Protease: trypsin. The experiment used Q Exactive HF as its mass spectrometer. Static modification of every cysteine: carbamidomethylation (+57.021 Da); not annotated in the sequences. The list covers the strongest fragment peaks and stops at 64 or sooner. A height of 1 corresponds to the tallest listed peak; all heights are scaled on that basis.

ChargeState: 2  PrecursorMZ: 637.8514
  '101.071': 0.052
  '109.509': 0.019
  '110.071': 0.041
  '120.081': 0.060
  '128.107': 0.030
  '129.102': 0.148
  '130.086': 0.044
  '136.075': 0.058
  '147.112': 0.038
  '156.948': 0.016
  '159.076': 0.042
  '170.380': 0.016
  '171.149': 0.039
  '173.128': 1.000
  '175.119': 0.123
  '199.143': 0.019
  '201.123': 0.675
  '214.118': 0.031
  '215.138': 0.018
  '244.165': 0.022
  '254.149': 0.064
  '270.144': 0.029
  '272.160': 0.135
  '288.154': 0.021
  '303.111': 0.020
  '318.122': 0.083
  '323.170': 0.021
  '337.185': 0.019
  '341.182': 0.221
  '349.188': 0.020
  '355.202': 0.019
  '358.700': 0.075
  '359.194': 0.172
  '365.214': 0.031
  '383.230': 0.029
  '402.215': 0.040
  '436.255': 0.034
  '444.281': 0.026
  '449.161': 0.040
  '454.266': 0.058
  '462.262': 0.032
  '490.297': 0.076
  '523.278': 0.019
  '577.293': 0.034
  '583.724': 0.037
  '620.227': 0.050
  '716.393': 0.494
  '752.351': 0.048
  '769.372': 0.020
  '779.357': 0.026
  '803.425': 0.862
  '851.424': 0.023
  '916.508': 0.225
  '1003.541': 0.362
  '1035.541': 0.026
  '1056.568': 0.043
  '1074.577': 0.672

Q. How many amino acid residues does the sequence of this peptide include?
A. 12 residues.

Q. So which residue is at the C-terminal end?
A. It is arginine (R).

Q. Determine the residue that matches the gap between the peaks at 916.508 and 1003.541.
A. The separation is 87.033, consistent with serine (S) at residue mass 87.032.

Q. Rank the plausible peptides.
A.
#1 TVASISPETTIR	99%

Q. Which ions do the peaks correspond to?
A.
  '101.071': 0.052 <?>
  '109.509': 0.019 <?>
  '110.071': 0.041 <?>
  '120.081': 0.060 <?>
  '128.107': 0.030 <?>
  '129.102': 0.148 <?>
  '130.086': 0.044 <?>
  '136.075': 0.058 <?>
  '147.112': 0.038 <?>
  '156.948': 0.016 <?>
  '159.076': 0.042 <int(AS)>
  '170.380': 0.016 <?>
  '171.149': 0.039 <?>
  '173.128': 1.000 <a(2)+>
  '175.119': 0.123 <y(1)+>
  '199.143': 0.019 <?>
  '201.123': 0.675 <b(2)+>
  '214.118': 0.031 <?>
  '215.138': 0.018 <int(TI)>
  '244.165': 0.022 <a(3)+>
  '254.149': 0.064 <b(3)-H2O+>
  '270.144': 0.029 <int(SIS-H2O)>
  '272.160': 0.135 <b(3)+>
  '288.154': 0.021 <int(SIS)>
  '303.111': 0.020 <?>
  '318.122': 0.083 <?>
  '323.170': 0.021 <?>
  '337.185': 0.019 <?>
  '341.182': 0.221 <b(4)-H2O+>
  '349.188': 0.020 <?>
  '355.202': 0.019 <?>
  '358.700': 0.075 <y(6)++>
  '359.194': 0.172 <b(4)+>
  '365.214': 0.031 <?>
  '383.230': 0.029 <?>
  '402.215': 0.040 <y(7)++>
  '436.255': 0.034 <?>
  '444.281': 0.026 <?>
  '449.161': 0.040 <?>
  '454.266': 0.058 <b(5)-H2O+>
  '462.262': 0.032 <?>
  '490.297': 0.076 <y(4)+>
  '523.278': 0.019 <?>
  '577.293': 0.034 <?>
  '583.724': 0.037 <?>
  '620.227': 0.050 <?>
  '716.393': 0.494 <y(6)+>
  '752.351': 0.048 <?>
  '769.372': 0.020 <?>
  '779.357': 0.026 <?>
  '803.425': 0.862 <y(7)+>
  '851.424': 0.023 <?>
  '916.508': 0.225 <y(8)+>
  '1003.541': 0.362 <y(9)+>
  '1035.541': 0.026 <?>
  '1056.568': 0.043 <y(10)-H2O+>
  '1074.577': 0.672 <y(10)+>

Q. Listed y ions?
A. y1, y4, y6, y7, y8, y9 and y10.

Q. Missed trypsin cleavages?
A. None present.

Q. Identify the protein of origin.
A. 4-hydroxy-tetrahydrodipicolinate synthase (dapA, A0ABN3ZCG7), residues 140 to 151.